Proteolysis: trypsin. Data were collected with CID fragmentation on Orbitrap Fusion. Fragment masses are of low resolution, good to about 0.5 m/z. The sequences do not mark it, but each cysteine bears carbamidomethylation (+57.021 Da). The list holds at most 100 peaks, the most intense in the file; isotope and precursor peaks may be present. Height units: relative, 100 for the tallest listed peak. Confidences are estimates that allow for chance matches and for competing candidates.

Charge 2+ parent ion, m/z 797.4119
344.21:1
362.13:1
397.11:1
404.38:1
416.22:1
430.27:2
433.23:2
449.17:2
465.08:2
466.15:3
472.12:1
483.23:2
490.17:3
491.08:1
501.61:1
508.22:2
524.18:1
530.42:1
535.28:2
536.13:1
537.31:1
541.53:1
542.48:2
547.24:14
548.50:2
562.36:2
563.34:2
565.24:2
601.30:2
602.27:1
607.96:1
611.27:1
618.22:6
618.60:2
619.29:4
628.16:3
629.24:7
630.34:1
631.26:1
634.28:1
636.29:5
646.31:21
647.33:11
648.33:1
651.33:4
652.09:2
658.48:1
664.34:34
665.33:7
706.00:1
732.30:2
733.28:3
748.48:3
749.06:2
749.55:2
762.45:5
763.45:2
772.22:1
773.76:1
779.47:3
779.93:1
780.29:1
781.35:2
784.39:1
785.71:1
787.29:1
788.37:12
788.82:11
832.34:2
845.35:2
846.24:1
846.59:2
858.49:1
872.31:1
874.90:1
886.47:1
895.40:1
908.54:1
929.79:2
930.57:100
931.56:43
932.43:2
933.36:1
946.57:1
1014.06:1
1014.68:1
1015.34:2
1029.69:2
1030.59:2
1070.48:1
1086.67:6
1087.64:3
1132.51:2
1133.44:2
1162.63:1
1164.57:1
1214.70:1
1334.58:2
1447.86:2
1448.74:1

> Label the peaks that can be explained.
430.27 (y4); 762.45 (y7 +GFQ); 930.57 (y9 +PA); 1086.67 (y11 +GV); 651.33 (y13^2 +SQ); 565.24 (b5); 664.34 (b6 +V); 1334.58 (b13); 490.17 (b4-H2O); 547.24 (b5-H2O); 646.31 (b6-H2O); 636.29 (a6); 788.37 (prec-H2O^2); 491.08 (b4-H2O iso1); 665.33 (b6 iso1); 763.45 (y7 iso1); 931.56 (y9 iso1); 1087.64 (y11 iso1)

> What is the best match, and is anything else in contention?
EYSQGVPAGFQGIIK - 99%